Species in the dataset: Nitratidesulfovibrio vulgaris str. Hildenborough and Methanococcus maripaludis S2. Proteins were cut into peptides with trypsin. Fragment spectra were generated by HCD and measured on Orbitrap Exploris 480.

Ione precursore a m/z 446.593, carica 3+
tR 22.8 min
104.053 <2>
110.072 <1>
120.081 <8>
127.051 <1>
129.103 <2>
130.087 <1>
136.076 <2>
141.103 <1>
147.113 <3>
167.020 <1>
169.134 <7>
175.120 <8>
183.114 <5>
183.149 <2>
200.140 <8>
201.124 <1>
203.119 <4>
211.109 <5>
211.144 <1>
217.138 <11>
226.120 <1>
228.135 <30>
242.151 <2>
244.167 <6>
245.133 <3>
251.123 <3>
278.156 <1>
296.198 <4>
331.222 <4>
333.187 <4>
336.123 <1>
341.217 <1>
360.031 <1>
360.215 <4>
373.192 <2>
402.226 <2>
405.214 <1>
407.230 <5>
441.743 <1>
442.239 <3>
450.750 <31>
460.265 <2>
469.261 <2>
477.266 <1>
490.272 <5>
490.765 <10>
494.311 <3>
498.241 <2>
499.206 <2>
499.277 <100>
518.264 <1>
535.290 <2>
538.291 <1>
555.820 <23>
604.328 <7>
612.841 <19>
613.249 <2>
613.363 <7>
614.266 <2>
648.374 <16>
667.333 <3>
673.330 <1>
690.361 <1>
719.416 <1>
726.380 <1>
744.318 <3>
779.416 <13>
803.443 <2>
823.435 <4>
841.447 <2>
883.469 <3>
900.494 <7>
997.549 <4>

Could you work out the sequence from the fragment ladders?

The precursor ion at m/z 446.593 carries charge 3+, so its neutral mass is 1336.757 Da.

Here is the y series, read from the C-terminus and starting from water plus a proton (19.018):
y1 175.120: +156.102 = R
y2 331.222: +156.102 = R
y3 460.265: +129.043 = E
y5 690.361: +230.096 = tentatively E + T, or M + V, order unknown
y6 803.443: +113.082 = L/I
y7 900.494: +97.051 = P
y8 997.549: +97.055 = P
Delta (MH+ - last y): 340.22 = a gap that this step does not resolve

b ions, from the N-terminus, starting at a proton (1.007):
b2 228.135: +227.128 = tentatively A + R, or L/I + N, or Q + V, order unknown
b3 341.217: +113.082 = L/I

So far the sequence reads <gap 227.128>LPPL<gap 230.096>ERR, with masses in place of the unread parts. Leu and Ile weigh the same, so both are written L.

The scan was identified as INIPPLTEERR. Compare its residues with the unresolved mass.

227.128 Da is IN, whose residues add up to 227.127.
230.096 Da is TE, whose residues add up to 230.090.
Peptide mass: 1336.746 Da (calculated).

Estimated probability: 99%
What each peak is: 175.120 is y1, 183.149 is int(IP-CO), 200.140 is a2, 211.109 is b2-NH3, 211.144 is int(IP), 228.135 is b2, 331.222 is y2, 333.187 is y8+++, 341.217 is b3, 402.226 is y6++, 441.743 is y7-H2O++, 442.239 is y7-NH3++, 450.750 is y7++, 460.265 is y3, 490.272 is y8-H2O++, 490.765 is y8-NH3++, 499.277 is y8++, 538.291 is int(PPLTE), 555.820 is y9++, 604.328 is y10-NH3++, 612.841 is y10++, 667.333 is int(PPLTEE), 673.330 is y5-NH3, 690.361 is y5, 726.380 is int(PLTEER), 803.443 is y6, 883.469 is y7-NH3, 900.494 is y7, 997.549 is y8
Probable second peptide in the scan: IMLQYPK, 2+, precursor 446.75. Ions: 147.113 is y1, 244.167 is y2, 245.133 is b2, 407.230 is y3, 535.290 is y4, 648.374 is y5, 779.416 is y6